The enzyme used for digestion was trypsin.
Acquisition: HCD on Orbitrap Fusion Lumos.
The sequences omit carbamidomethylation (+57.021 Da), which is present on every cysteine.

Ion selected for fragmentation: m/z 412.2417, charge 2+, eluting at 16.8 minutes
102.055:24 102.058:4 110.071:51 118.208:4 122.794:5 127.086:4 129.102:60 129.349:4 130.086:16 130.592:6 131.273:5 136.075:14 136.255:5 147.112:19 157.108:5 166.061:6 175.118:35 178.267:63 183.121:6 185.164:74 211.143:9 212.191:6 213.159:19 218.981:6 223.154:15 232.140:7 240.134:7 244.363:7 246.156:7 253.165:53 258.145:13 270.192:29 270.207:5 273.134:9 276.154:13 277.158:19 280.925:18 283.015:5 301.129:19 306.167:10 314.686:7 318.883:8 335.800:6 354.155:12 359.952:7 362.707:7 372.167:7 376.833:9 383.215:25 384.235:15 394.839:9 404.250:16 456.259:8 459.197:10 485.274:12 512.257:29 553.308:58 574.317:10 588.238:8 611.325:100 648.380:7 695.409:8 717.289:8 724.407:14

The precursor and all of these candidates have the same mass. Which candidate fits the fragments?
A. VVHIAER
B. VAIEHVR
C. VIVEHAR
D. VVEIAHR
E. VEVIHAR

VIVEHAR, candidate C. Ion types: b and y; matched: 3 for A, 3 for B, 9 for C, 4 for D and 5 for E.

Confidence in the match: 99%
Peak labels: 175.118 y_1; 246.156 y_2; 383.215 y_3; 512.257 y_4; 611.325 y_5; 306.167 y_5(2+); 724.407 y_6; 362.707 y_6(2+); 213.159 b_2; 157.108 y_1-H2O; 185.164 a_2; 102.055 immonium E; 110.071 immonium H
Probably co-isolated: HYASEEIKEK, charge 3, m/z 411.87; its peaks: 147.112 y_1; 276.154 y_2; 301.129 b_2; 372.167 b_3; 404.250 y_3; 459.197 b_4; 588.238 b_5